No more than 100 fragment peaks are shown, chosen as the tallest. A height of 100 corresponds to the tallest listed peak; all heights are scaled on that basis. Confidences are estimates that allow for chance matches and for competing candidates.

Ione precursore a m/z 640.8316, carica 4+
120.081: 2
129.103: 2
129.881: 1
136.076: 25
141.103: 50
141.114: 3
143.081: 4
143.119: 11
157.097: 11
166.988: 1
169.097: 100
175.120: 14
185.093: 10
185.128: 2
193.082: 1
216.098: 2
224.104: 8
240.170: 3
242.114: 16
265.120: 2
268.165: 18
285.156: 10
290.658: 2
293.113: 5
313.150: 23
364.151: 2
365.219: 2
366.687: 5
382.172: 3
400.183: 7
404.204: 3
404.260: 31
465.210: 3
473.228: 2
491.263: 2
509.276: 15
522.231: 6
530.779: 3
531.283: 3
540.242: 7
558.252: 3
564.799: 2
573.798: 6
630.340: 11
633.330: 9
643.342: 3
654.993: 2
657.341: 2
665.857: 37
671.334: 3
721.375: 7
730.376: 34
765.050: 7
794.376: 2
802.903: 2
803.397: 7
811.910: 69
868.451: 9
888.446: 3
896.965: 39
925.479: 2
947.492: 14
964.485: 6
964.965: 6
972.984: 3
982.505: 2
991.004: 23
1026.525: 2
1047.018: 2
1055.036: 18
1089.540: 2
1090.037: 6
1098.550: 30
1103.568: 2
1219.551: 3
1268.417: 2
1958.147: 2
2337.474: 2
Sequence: [+26.0157]-AAVPSGASTGIYEALELRDNDKTR, 90%
Mods: an acetaldehyde adduct on the N-terminus | Theoretical neutral mass: 2559.2929 Da | Share of listed intensity explained: 86% | Cleavages seen: 17 of 23 | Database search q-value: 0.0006 | Protein: Alpha-enolase (ENO1, P06733) | Residues: 33-56 | Neutral mass: 2559.297 Da | Order taken from the database: A1-A2, E16-D19, N20-D21, K22-T23
Explained peaks: 136.076 is imm(Y), 141.103 is a2, 157.097 is int(PS-CO), 169.097 is b2, 175.120 is y1, 185.093 is int(PS), 185.128 is int(AL), 216.098 is int(SGA), 224.104 is int(PSG-H2O), 240.170 is a3, 242.114 is int(PSG), 265.120 is int(YE-CO), 268.165 is b3, 293.113 is int(YE), 313.150 is int(PSGA), 364.151 is int(YEA), 365.219 is b4, 400.183 is int(PSGAS), 404.260 is y3, 491.263 is b6-H2O, 509.276 is b6, 564.799 is y9-H2O 2+, 573.798 is y9 2+, 630.340 is y10 2+, 633.330 is y5, 657.341 is y11-NH3 2+, 665.857 is y11 2+, 721.375 is y12-H2O 2+, 730.376 is y12 2+, 765.050 is y21 3+, 802.903 is y13-H2O 2+, 803.397 is y13-NH3 2+, 811.910 is y13 2+, 868.451 is y14 2+, 888.446 is y15-NH3 2+, 896.965 is y15 2+, 947.492 is y16 2+, 964.485 is b19 2+, 982.505 is y17-NH3 2+, 991.004 is y17 2+, 1026.525 is y18 2+, 1055.036 is y19 2+, 1089.540 is y20-H2O 2+, 1090.037 is y20-NH3 2+, 1098.550 is y20 2+

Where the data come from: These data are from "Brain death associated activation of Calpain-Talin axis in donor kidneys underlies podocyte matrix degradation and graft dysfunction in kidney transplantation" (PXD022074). Taxonomy: Homo sapiens. Sample details: run type: fraction series; material: kidney cortex biopsy, pooled; fraction: gel slice 14. Proteins were proteolysed with trypsin. Acquired on Q Exactive HF.